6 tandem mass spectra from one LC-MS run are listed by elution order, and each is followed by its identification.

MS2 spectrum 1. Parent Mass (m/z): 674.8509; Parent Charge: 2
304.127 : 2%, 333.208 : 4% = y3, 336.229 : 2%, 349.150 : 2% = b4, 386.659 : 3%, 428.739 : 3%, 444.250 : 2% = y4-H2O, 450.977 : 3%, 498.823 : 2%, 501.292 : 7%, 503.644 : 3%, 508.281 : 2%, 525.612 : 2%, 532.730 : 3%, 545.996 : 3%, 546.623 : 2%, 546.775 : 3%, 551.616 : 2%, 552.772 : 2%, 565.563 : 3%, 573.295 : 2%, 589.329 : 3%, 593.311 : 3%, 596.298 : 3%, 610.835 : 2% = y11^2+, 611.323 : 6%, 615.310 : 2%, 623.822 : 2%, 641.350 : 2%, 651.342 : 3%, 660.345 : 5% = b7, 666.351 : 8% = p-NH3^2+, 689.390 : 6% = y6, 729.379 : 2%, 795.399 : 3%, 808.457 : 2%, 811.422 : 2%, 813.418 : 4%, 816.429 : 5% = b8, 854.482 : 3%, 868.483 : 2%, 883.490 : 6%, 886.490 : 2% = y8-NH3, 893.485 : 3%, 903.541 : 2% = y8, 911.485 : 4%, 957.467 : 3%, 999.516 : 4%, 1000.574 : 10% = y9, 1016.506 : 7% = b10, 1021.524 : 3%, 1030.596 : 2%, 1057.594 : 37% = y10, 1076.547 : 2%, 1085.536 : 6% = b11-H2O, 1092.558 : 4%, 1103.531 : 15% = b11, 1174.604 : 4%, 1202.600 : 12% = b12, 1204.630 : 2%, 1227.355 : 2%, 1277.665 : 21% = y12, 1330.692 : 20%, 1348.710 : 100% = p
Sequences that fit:
1. AGYGPTIRAESVK - 0.90

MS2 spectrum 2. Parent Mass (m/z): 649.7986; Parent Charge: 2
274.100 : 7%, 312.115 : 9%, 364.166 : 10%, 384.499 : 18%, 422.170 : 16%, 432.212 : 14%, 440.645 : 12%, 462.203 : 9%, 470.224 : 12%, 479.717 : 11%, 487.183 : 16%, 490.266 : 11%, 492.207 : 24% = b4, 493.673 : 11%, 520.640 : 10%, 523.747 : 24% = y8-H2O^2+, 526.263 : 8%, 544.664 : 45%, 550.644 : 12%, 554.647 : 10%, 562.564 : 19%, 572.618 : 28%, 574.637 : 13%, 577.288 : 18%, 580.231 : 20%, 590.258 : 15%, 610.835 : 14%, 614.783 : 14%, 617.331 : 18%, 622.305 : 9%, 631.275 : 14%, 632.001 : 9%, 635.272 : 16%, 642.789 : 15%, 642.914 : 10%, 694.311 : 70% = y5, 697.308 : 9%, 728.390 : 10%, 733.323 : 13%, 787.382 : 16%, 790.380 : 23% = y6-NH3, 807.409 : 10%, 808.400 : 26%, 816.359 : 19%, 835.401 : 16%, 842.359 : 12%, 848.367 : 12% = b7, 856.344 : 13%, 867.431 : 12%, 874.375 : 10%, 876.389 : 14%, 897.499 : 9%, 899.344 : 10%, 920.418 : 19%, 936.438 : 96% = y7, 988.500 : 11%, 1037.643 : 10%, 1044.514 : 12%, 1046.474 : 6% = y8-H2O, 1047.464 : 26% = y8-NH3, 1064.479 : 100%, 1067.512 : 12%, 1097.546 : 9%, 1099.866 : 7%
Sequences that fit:
1. AYQEINEFER - 0.90

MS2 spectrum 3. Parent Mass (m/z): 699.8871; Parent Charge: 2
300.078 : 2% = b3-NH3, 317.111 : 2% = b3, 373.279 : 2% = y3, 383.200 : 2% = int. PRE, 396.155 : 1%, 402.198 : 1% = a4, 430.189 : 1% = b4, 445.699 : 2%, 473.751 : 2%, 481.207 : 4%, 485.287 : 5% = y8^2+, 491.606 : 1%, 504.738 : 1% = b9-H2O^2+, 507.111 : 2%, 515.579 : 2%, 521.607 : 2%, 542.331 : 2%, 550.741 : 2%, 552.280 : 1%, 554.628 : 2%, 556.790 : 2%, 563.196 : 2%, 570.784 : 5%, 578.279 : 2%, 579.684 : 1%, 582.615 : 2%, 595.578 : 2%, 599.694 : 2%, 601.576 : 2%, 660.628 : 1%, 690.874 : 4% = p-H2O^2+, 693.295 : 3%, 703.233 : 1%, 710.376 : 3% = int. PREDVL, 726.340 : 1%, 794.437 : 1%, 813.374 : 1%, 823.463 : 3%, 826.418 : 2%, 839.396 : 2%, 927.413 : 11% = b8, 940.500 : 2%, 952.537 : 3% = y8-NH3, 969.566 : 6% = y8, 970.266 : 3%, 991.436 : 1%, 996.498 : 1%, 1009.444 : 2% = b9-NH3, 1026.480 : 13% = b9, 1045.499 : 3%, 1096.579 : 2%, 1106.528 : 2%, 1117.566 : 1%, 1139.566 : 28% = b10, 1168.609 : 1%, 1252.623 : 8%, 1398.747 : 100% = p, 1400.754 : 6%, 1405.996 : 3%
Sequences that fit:
1. SNDIPREDVLIK - 0.90

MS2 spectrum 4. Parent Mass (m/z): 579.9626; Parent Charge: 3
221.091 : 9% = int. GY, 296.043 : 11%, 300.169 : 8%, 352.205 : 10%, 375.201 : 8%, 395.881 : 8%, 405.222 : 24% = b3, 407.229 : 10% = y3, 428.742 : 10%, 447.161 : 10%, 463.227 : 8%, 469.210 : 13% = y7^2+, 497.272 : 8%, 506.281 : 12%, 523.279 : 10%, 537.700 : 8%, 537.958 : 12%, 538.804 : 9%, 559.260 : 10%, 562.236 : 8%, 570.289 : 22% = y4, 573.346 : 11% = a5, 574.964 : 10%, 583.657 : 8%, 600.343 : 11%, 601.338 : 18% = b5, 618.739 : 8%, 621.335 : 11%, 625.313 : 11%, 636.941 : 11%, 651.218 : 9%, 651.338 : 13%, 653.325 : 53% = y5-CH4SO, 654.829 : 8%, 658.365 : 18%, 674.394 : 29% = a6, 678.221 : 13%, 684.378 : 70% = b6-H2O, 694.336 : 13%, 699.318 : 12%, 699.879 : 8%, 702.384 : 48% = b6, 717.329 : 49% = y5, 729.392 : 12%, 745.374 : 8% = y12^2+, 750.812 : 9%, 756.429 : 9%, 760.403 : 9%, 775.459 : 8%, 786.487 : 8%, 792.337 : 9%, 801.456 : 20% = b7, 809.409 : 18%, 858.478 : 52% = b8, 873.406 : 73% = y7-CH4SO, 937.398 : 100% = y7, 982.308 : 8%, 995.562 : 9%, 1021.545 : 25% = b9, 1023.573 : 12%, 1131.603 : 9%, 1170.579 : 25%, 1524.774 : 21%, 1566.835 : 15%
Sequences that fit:
1. FTRPVTVGYM[Oxidation]YM[Oxidation]LK - 0.99

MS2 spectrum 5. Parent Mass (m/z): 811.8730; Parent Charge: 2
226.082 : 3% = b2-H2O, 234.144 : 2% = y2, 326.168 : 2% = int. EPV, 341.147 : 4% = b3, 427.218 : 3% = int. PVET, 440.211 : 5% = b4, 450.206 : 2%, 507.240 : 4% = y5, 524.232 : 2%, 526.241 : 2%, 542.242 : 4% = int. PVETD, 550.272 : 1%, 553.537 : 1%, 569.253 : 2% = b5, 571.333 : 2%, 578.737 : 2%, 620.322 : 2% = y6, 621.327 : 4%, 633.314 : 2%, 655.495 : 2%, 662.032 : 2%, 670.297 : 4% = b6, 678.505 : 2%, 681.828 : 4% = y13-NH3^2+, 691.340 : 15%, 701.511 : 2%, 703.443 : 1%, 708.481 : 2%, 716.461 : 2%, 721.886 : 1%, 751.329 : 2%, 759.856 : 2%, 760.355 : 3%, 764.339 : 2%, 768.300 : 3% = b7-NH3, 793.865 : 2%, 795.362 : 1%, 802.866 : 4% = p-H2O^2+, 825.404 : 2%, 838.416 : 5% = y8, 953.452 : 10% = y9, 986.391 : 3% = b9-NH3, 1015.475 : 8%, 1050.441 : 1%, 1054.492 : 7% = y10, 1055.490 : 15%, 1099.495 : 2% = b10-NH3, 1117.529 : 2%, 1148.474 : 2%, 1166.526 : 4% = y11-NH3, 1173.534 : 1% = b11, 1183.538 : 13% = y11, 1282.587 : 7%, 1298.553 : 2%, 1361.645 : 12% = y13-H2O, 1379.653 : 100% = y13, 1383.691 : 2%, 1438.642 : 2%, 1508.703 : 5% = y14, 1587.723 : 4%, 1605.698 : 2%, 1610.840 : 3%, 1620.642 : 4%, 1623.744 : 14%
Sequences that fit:
1. NEPVETDFAIGSESK - 0.99

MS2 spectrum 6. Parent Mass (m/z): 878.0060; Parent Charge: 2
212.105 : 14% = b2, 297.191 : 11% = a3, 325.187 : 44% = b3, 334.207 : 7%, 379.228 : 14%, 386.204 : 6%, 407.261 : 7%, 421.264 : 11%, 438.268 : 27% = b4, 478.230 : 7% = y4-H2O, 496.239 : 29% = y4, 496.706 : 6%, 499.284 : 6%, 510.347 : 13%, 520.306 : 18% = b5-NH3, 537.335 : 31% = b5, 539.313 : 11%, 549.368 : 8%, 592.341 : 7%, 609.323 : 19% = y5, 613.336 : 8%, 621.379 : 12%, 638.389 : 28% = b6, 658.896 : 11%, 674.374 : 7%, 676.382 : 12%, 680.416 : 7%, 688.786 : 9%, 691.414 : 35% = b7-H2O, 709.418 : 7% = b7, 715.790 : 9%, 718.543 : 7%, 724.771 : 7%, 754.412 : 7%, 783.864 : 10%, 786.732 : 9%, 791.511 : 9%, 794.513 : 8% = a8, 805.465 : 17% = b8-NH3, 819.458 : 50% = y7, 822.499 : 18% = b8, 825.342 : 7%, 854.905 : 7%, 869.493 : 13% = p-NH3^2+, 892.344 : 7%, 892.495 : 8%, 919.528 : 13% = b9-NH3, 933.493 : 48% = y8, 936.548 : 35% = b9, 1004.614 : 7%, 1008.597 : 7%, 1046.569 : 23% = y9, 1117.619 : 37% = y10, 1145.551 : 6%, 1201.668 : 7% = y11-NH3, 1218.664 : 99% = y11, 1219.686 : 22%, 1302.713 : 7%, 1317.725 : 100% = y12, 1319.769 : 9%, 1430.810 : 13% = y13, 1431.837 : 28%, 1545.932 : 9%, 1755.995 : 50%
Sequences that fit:
1. NPILVTALNPIIGYEK - 0.98

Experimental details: Protease: trypsin. Acquired on timsTOF Pro.